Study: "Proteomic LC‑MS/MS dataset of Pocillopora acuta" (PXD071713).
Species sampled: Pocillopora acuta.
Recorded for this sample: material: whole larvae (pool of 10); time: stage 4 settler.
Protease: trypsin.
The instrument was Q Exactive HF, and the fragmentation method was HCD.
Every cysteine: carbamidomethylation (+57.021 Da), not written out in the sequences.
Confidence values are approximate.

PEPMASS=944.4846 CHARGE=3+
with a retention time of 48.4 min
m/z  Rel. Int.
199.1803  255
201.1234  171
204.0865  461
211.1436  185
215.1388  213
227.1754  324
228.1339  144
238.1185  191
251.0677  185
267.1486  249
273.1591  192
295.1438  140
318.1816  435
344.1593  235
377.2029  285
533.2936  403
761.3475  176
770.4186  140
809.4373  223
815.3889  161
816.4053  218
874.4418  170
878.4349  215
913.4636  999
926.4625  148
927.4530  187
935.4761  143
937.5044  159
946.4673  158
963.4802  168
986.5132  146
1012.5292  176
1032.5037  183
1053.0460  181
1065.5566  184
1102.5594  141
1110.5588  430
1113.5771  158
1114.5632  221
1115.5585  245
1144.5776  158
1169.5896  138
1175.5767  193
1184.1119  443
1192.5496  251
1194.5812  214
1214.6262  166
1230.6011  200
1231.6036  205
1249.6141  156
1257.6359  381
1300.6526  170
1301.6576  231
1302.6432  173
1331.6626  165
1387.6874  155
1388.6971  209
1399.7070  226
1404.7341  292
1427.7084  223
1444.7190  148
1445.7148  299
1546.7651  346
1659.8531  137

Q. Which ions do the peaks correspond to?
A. y3 = 377.20, y5 = 533.29, y5^2 = 267.15, y7 = 809.44, y8 = 937.50, y9 = 1065.56, y10 = 1194.58, y12 = 1404.73, y18^2 = 1053.05, y19^2 = 1110.56, y20^2 = 1184.11, y21^2 = 1257.64, y23^2 = 1387.69, b3 = 318.18, b10 = 1231.60, b12 = 1427.71, y20-NH3^2 = 1175.58, b20-H2O^2 = 1169.59, a12 = 1399.71

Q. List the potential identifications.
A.
1. GLFFFDNSFRPVPLEQQYIGVTEK (very high, 99%)

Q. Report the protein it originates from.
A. U5 small nuclear ribonucleoprotein 200 kDa helicase (pdam_00002126, A0A3M6U1Z1, Pocillopora damicornis), residues 430 to 453; the same sequence is also encoded elsewhere (other genes: 1).